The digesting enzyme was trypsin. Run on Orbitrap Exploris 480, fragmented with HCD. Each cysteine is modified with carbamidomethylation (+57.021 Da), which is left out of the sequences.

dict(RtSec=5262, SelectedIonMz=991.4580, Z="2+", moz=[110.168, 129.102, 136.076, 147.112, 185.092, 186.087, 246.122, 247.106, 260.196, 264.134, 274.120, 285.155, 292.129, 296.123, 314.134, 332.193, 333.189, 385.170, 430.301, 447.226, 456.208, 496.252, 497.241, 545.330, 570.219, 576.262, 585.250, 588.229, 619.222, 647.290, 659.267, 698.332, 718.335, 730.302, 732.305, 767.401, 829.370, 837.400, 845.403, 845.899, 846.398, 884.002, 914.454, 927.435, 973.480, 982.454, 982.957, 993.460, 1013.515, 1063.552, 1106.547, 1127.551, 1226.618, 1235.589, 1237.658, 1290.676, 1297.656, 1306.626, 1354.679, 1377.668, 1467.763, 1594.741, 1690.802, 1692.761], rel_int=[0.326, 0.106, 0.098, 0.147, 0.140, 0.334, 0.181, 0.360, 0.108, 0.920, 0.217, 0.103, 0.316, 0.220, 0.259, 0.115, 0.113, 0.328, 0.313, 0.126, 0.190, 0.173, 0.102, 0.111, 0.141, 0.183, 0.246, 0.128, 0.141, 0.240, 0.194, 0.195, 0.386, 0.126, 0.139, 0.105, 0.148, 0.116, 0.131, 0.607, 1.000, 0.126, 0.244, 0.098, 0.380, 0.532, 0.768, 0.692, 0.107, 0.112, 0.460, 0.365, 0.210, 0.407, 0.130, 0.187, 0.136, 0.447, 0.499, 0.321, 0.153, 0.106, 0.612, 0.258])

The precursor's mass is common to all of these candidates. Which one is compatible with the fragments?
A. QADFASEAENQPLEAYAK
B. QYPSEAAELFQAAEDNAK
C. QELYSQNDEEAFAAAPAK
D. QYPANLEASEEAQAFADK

(B)

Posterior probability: 99%
Peak identities:
* 129.102 = y1-H2O
* 136.076 = imm Y
* 147.112 = y1
* 185.092 = internal-PS
* 264.134 = a2
* 274.120 = b2-H2O
* 292.129 = b2
* 296.123 = internal-PSE-H2O
* 314.134 = internal-PSE
* 332.193 = y3
* 385.170 = internal-PSEA
* 447.226 = y4
* 456.208 = internal-PSEAA
* 497.241 = y9²⁺
* 576.262 = y5
* 585.250 = internal-PSEAAE
* 588.229 = b5-NH3
* 647.290 = y6
* 659.267 = b6-NH3
* 718.335 = y7
* 730.302 = b7-NH3
* 829.370 = y8-NH3
* 845.899 = y16²⁺
* 846.398 = y8
* 927.435 = y17²⁺
* 982.454 = p-H2O²⁺
* 982.957 = p-NH3²⁺
* 993.460 = y9
* 1106.547 = y10
* 1235.589 = y11
* 1306.626 = y12
* 1377.668 = y13
* 1690.802 = y16
Probable second peptide in the scan: GQVTELGAVNVM(ox)TGIYTGR (2+, m/z 991.51): b2 186.087, b3 285.155, y3 333.189, y4 496.252, y7 767.401, y10 1127.551, y11 1226.618, y12 1297.656, y13 1354.679, y14 1467.763